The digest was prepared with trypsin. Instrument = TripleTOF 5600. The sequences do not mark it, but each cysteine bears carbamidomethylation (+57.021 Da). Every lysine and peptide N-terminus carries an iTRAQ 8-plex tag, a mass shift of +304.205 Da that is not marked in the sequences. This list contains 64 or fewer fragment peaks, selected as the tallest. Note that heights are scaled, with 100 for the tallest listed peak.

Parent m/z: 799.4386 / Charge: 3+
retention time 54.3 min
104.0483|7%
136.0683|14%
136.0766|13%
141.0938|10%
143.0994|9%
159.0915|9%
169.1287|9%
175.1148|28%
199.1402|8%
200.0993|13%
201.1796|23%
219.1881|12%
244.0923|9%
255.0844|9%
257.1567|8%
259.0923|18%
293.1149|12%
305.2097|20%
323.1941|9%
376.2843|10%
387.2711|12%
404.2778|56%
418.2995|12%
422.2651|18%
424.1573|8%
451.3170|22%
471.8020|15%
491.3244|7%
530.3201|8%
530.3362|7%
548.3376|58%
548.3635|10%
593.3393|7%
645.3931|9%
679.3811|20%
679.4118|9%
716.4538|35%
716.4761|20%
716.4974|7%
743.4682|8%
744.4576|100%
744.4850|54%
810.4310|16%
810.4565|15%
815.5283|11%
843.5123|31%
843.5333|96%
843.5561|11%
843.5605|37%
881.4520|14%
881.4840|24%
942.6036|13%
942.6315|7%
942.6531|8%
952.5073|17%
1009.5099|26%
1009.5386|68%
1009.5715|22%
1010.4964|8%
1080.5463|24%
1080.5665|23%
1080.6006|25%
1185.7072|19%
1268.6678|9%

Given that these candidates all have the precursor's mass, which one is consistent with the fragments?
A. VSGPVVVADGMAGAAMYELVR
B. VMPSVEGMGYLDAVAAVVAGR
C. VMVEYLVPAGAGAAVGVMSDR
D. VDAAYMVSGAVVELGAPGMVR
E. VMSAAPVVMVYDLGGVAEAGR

Result: A, VSGPVVVADGMAGAAMYELVR. Matches (b and y ions) = 13 for A, 1 for B, 1 for C, 1 for D and 1 for E.

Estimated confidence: high
Annotated peaks:
y3	387.2711
y5	679.3811
y6	810.4310
y7	881.4520
y8	952.5073
y9	1009.5099
y10	1080.5463
b1	404.2778
b2	491.3244
b3	548.3376
b4	645.3931
b5	744.4576
b6	843.5333
b7	942.6036
b10	1185.7072
y2-NH3	257.1567
b3-H2O	530.3201
a1	376.2843
a6	815.5283
int. ADG	244.0923
int. MYE	424.1573
imm. Y	136.0766